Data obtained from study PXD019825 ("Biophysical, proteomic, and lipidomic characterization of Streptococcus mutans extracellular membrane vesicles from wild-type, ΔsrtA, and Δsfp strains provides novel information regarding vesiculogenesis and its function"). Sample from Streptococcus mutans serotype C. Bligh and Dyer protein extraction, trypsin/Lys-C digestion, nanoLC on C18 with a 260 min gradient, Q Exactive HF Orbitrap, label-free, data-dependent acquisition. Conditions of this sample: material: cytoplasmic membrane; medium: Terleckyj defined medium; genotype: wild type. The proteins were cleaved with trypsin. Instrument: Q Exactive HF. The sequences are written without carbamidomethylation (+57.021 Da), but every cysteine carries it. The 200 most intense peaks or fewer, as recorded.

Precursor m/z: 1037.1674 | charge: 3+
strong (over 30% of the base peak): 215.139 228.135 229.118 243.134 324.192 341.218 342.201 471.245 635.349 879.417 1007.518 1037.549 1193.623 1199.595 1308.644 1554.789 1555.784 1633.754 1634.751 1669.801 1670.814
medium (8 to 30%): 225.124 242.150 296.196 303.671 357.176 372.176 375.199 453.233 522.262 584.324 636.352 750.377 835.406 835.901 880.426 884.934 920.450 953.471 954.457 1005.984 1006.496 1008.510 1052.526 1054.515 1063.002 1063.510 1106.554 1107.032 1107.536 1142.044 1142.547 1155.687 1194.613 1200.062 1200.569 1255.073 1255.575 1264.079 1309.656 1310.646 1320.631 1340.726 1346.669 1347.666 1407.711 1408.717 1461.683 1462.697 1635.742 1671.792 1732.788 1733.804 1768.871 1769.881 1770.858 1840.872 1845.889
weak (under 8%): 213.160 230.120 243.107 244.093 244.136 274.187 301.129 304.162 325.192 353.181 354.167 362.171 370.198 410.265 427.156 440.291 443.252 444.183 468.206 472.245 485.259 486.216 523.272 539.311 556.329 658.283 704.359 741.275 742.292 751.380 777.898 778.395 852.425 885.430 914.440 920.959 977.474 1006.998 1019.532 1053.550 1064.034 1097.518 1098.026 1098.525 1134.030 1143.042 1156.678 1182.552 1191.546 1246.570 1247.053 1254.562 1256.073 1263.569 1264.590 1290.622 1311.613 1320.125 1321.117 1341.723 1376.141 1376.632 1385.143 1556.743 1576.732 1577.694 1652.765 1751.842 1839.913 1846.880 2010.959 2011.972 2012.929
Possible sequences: {"ELVELQDASNGNAVDFVDSVKEDIFAER": "99%"}
Mods: none
Chemical formula: C134H209N35O50
Theoretical neutral mass: 3108.4888 Da
Mass error: -2.7 ppm
Matched intensity: 61%
Species: Streptococcus mutans
Neutral mass: 3108.480 Da
Order taken from the database: E1-L2, Q6-D7, A8-S9, S19-V20, E27-R28
Ion assignments: 304.162 [y2]; 375.199 [y3]; 522.262 [y4]; 635.349 [y5]; 750.377 [y6]; 879.417 [y7]; 1007.518 [y8]; 1193.623 [y10]; 1308.644 [y11]; 1407.711 [y12]; 704.359 [y12(2+)]; 1554.789 [y13]; 777.898 [y13(2+)]; 1669.801 [y14]; 835.406 [y14(2+)]; 1768.871 [y15]; 884.934 [y15(2+)]; 1839.913 [y16]; 920.450 [y16(2+)]; 977.474 [y17(2+)]; 2010.959 [y18]; 1005.984 [y18(2+)]; 1063.002 [y19(2+)]; 1142.044 [y21(2+)]; 1263.569 [y23(2+)]; 1320.125 [y24(2+)]; 243.134 [b2]; 342.201 [b3]; 471.245 [b4]; 584.324 [b5]; 1290.622 [y11-H2O]; 1652.765 [y14-NH3]; 1751.842 [y15-NH3]; 1054.515 [y19-NH3(2+)]; 1097.518 [y20-H2O(2+)]; 1254.562 [y23-H2O(2+)]; 1255.073 [y23-NH3(2+)]; 1311.613 [y24-NH3(2+)]; 1376.141 [y25-NH3(2+)]; 225.124 [b2-H2O]; 324.192 [b3-H2O]; 453.233 [b4-H2O]; 1107.032 [b21-H2O(2+)]; 215.139 [a2]; 443.252 [a4]; 556.329 [a5]; 213.160 [int(LV)]; 229.118 [int(VE)]; 242.150 [int(LQ)]; 243.107 [int(GNA)]; 244.093 [int(QD)]; 357.176 [int(LQD)]; 362.171 [int(VDF)]; 486.216 [int(ELQD)]; 230.120 [int(VE) iso1]; 244.136 [b2 iso1]; 325.192 [b3-H2O iso1]; 472.245 [b4 iso1]; 636.352 [y5 iso1]; 751.380 [y6 iso1]; 778.395 [y13(2+) iso1]; 835.901 [y14(2+) iso1]; 880.426 [y7 iso1]; 885.430 [y15(2+) iso1]; 920.959 [y16(2+) iso1]; 1063.510 [y19(2+) iso1]; 1098.026 [y20-H2O(2+) iso1]; 1098.525 [y20-H2O(2+) iso2]; 1107.536 [b21-H2O(2+) iso1]; 1142.547 [y21(2+) iso1]; 1143.042 [y21(2+) iso2]; 1255.575 [y23-NH3(2+) iso1]; 1256.073 [y23-NH3(2+) iso2]; 1309.656 [y11 iso1]; 1320.631 [y24(2+) iso1]; 1376.632 [y25-NH3(2+) iso1]; 1408.717 [y12 iso1]; 1555.784 [y13 iso1]; 1670.814 [y14 iso1]; 1769.881 [y15 iso1]; 2011.972 [y18 iso1]
Further peaks fit a co-eluting peptide: VQLVGDDFFVTNTDYLAR (2+, m/z 1037.01): 228.135 [b2]; 341.218 [b3]; 953.471 [y8]; 1199.595 [y10]; 1346.669 [y11]; 1576.732 [y13]; 1633.754 [y14]; 1845.889 [y16]